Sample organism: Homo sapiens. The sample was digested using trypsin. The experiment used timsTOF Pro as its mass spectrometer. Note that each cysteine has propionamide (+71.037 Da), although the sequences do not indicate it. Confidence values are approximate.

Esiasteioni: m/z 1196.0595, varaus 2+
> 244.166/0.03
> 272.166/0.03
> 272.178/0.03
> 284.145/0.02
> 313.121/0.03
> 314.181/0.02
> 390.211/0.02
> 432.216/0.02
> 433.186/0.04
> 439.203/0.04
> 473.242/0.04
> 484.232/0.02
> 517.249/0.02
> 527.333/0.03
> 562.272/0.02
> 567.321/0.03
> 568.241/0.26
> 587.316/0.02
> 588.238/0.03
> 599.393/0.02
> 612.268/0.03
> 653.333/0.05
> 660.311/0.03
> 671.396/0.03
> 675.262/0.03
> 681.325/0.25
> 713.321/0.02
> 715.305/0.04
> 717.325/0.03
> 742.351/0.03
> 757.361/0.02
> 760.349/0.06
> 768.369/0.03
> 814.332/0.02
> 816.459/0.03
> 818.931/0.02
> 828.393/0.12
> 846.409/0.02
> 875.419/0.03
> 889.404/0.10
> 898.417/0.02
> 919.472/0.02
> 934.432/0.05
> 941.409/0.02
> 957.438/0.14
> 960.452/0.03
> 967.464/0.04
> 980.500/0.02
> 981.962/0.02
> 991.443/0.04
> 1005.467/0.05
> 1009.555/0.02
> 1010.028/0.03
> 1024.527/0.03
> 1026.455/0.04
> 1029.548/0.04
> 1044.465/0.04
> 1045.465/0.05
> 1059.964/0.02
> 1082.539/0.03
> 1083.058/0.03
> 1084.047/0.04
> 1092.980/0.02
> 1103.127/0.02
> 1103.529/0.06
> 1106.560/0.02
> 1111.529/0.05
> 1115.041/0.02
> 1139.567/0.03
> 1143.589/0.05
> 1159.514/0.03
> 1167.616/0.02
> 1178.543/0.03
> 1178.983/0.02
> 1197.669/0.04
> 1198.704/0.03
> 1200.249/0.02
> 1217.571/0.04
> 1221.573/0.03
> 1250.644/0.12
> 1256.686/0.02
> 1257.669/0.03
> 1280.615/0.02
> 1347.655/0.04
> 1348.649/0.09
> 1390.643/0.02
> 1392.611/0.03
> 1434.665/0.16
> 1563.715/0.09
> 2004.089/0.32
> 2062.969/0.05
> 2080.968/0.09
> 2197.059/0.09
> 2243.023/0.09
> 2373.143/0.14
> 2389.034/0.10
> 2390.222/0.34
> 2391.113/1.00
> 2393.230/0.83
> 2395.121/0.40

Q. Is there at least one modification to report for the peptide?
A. The answer is no.

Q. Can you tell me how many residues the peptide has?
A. It has 19 residues.

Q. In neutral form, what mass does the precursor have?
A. 2390.104 Da, i.e. (m/z − 1.00728) × 2.

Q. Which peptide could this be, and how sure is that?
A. FYQEIFESPFLTETGEYYK, probability 0.99

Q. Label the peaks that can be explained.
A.
473.242 → y3
760.349 → y6
889.404 → y7
1103.529 → y9
1347.655 → y11
1434.665 → y12
1563.715 → y13
2080.968 → y17
439.203 → b3
568.241 → b4
681.325 → b5
828.393 → b6
957.438 → b7
1044.465 → b8
742.351 → y6-H2O
2062.969 → y17-H2O
1026.455 → b8-H2O
653.333 → a5
2391.113 → precursor

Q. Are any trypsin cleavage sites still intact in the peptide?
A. There are none.